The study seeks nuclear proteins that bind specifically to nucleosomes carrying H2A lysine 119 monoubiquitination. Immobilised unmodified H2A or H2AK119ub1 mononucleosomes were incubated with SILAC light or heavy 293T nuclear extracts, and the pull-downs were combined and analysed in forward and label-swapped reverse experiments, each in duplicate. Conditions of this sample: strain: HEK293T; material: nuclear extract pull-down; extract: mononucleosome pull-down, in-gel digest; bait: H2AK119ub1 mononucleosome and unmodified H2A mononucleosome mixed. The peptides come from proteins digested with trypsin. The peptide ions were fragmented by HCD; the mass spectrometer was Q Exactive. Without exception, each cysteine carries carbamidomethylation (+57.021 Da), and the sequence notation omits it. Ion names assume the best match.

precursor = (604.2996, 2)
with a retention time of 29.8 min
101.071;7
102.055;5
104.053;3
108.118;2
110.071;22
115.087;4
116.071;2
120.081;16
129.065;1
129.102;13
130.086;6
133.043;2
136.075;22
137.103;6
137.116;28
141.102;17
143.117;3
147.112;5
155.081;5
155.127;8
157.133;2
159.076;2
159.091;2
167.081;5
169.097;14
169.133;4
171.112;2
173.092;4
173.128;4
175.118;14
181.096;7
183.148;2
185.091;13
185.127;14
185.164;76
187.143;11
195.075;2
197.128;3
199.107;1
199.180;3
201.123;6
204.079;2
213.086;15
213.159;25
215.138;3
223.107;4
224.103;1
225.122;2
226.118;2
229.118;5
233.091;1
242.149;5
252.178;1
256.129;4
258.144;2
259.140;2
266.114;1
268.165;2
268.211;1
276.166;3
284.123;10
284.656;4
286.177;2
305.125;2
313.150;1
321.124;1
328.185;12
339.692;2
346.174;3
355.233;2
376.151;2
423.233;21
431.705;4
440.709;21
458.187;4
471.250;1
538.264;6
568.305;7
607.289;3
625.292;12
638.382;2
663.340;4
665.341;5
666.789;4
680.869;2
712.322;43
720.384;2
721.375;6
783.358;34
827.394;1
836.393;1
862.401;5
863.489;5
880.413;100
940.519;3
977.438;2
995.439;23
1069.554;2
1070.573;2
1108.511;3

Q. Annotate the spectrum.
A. 175.12 = y1, 276.17 = y2, 423.23 = y3, 538.26 = y4, 625.29 = y5, 313.15 = y5++, 712.32 = y6, 783.36 = y7, 880.41 = y8, 440.71 = y8++, 995.44 = y9, 213.16 = b2, 328.19 = b3, 259.14 = y2-NH3, 862.40 = y8-H2O, 431.71 = y8-H2O++, 185.16 = a2, 141.10 = internal-PA-CO, 159.08 = internal-AS, 169.10 = internal-PA, 185.09 = internal-DP-CO, 201.12 = internal-LD-CO, 213.09 = internal-DP, 229.12 = internal-LD, 256.13 = internal-PAS, 284.12 = internal-DPA, 458.19 = internal-PASSD, 120.08 = immonium F

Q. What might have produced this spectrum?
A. VLDPASSDFTR
Estimated confidence: very high, 99%
Competing matches: none

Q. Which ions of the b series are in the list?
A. b2 and b3.

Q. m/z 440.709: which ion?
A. m/z 440.709, ion y8++, the last 8 residues (PASSDFTR), charge 2+.